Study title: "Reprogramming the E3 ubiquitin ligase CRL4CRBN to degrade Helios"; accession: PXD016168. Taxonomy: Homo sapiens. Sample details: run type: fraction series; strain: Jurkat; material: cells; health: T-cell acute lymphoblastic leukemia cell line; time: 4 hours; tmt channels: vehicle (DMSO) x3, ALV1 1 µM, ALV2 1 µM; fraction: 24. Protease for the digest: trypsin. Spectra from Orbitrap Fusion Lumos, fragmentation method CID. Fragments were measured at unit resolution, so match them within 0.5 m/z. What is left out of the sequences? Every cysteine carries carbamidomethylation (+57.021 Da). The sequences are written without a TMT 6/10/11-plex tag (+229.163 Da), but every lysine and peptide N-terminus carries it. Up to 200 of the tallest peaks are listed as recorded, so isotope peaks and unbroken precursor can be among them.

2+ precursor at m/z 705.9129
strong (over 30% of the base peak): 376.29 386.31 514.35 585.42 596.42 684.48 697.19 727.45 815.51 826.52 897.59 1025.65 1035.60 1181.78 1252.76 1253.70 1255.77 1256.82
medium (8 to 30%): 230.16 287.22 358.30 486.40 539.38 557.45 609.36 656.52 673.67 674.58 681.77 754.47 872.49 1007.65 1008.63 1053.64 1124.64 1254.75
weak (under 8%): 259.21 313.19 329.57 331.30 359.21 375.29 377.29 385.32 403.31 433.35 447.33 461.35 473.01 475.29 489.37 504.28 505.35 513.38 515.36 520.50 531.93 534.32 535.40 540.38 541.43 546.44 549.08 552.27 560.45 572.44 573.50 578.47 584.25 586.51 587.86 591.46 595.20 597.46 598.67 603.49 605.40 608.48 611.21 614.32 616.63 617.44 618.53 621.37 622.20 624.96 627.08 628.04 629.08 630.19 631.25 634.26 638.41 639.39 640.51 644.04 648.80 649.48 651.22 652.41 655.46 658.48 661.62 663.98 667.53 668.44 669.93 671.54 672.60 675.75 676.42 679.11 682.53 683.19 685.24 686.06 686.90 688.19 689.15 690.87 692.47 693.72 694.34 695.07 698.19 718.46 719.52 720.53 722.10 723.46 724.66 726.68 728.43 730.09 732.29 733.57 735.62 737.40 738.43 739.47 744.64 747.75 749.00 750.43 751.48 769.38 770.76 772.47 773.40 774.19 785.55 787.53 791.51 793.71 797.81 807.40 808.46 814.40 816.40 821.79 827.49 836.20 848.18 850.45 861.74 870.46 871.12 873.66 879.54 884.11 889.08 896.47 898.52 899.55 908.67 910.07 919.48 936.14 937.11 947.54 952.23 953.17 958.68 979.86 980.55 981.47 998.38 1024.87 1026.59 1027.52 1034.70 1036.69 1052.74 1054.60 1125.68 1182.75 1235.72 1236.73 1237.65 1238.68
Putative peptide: GVQAVMGYK
Probability: 99%
Modifications: only the fixed ones
Molecular formula: C58[13C]8H109N13[15N]2O16S
Calculated mass: 1409.8107 Da
Mass error: +0.4 ppm
Matched intensity: 56%
Cleavages seen: 8 of 8
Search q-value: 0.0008
Precursor neutral mass: 1409.811 Da
Residues the ladder does not order: none
What each peak is:
259.21	a1
287.22	b1
358.30	a2 or y1-H2O
376.29	y1
377.29	y1 iso1
386.31	b2
486.40	a3
514.35	b3
515.36	b3 iso1
539.38	y2
540.38	y2 iso1
557.45	a4
585.42	b4
586.51	b4 iso1
596.42	y3
597.46	y3 iso1
656.52	a5
684.48	b5
697.19	precursor-H2O++
727.45	y4
728.43	y4 iso1
787.53	a6
815.51	b6
816.40	b6 iso1
826.52	y5
827.49	y5 iso1
872.49	b7
873.66	b7 iso1
897.59	y6
898.52	y6 iso1
1007.65	a8 or y7-H2O
1025.65	y7
1026.59	y7 iso1
1035.60	b8
1036.69	b8 iso1
1124.64	y8
1125.68	y8 iso1